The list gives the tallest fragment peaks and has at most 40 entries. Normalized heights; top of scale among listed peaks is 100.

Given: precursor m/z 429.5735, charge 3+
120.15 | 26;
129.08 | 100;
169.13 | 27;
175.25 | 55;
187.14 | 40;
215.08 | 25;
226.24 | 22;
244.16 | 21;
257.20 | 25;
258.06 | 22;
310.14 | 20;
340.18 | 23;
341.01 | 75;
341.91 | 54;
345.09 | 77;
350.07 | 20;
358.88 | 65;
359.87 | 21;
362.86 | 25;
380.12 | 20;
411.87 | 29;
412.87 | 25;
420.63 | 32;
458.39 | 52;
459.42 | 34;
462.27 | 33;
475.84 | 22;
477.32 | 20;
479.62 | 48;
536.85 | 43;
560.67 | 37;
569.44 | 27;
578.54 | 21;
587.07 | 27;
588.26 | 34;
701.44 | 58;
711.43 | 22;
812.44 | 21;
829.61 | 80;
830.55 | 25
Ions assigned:
175.25  y1
187.14  a2
215.08  b2
257.20  y2-17
345.09  y3
458.39  y4
479.62  y8^2+
536.85  y9^2+
569.44  y5-18 or b5-17
578.54  y10-18^2+
701.44  y6
812.44  y7-17 or b7-17
829.61  y7 or b7
Peptide: LTDKQNEIAVR (near certain)
Modified residues: none
Precursor mass error: -0.3 ppm
Share of listed intensity explained: 39%
Backbone bonds with an ion: 6 of 10
Measured neutral mass: 1285.699 Da
Order not shown by the fragments: L1-T2, K4-Q5, N6-E7, A9-V10

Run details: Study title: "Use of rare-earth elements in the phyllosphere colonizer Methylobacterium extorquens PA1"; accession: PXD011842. Derived from Methylorubrum extorquens PA1. Digestion was done with trypsin. Spectra from Orbitrap Fusion, fragmentation method HCD. Expect fragment mass errors of up to 0.5 m/z.